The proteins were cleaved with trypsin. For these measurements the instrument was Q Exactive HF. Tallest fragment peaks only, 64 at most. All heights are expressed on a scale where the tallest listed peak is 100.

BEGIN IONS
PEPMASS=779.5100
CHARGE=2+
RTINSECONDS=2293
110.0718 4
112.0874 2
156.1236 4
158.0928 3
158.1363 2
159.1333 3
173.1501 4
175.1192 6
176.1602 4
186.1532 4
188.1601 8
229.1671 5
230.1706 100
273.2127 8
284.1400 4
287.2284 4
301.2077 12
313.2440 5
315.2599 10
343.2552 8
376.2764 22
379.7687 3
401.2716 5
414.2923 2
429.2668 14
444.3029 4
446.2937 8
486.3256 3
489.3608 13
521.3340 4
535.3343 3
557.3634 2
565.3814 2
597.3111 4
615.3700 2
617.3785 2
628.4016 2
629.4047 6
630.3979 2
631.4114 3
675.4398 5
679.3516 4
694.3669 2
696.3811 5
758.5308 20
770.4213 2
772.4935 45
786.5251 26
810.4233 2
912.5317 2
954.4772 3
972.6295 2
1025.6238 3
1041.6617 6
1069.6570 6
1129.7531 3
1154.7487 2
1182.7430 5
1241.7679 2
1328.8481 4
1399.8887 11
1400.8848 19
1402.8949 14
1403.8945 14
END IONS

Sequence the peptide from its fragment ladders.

Given a precursor m/z of 779.5100 and a charge of 2+, the neutral mass equals 1557.005 Da.

y series, read from the C-terminus, starting from water plus a proton (19.018):
y1 376.2764: +357.2586 = K(+229.16)
y2 489.3608: +113.0844 = L/I
y3 675.4398: +186.0790 = W
y4 772.4935: +97.0537 = P
y5 1129.7531: +357.2596 = K(+229.16)
Final y -> MH+: 428.26 = a gap that may be A + Q, after taking off the terminal +229.16 (this step gives no order)

b series, N-terminal end first, starting from the mass of a proton (1.007):
b1 301.2077: +300.2004 = A with the terminal +229.16
b2 429.2668: +128.0591 = Q
b3 786.5251: +357.2583 = K(+229.16)
b5 1069.6570: +283.1319 = a gap that may be P + W (this step gives no order)
b6 1182.7430: +113.0860 = L/I
From the last b ion to the whole peptide (MH+, less water): 357.26 = K(+229.16)

So the match is (tmt)-AQK(tmt)PWLK(tmt), and its mass works out to 1557.001 Da. Telling L from I takes more than these masses.

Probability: 99%
Fragment matches: 230.1706 -> intact tag | 772.4935 -> y4 | 786.5251 -> b3 | 376.2764 -> y1 | 758.5308 -> a3 | 429.2668 -> b2 | 489.3608 -> y2 | 301.2077 -> b1 | 273.2127 -> a1 | 629.4047 -> y6^2 | 1041.6617 -> a5 | 1069.6570 -> b5 | 675.4398 -> y3 | 1182.7430 -> b6 | 401.2716 -> a2 | 1129.7531 -> y5 | 535.3343 -> b5^2 | 565.3814 -> y5^2 | 1154.7487 -> a6